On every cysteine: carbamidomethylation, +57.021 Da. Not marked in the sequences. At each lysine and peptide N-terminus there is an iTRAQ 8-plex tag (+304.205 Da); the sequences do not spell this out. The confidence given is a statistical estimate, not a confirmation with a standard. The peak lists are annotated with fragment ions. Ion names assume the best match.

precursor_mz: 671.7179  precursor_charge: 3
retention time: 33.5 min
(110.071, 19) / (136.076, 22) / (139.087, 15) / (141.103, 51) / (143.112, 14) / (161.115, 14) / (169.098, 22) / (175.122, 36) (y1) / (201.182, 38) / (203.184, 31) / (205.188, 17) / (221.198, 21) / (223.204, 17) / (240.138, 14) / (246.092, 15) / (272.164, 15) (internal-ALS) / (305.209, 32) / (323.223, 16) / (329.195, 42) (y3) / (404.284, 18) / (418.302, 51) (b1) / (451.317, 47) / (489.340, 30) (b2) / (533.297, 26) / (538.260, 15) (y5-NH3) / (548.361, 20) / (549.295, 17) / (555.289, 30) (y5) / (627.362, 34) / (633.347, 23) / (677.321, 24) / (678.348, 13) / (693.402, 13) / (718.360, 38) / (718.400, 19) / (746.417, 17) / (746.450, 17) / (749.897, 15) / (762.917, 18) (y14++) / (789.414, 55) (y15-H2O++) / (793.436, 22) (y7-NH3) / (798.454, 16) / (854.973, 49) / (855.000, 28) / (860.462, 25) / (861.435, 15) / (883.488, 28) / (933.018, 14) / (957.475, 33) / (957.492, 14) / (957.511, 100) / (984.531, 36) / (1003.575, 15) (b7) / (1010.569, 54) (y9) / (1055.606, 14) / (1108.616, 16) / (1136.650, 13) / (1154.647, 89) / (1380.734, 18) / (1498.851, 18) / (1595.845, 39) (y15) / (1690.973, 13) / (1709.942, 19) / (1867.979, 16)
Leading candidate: LALSQADSLVRPEGPR (probable)
PTMs: only the fixed ones
Formula: C80[13C]7H149N26[15N]O27
Precursor mass error: -0.1 ppm
Explained intensity: 25%
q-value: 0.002
From protein: Translocase of inner mitochondrial membrane 29 (TIMM29, A0ABI8AM58)
Location: 245-260
Observed mass: 2012.132 Da
Residues the ladder does not order: L3-D7, S8-R11, P12-E13, G14-P15

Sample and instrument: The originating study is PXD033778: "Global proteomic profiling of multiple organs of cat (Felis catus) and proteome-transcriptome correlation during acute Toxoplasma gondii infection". Organism of origin: Felis catus. Sample conditions: time: 7 days post-infection. Peptides were produced with trypsin as the protease. Instrument for these spectra: TripleTOF 5600.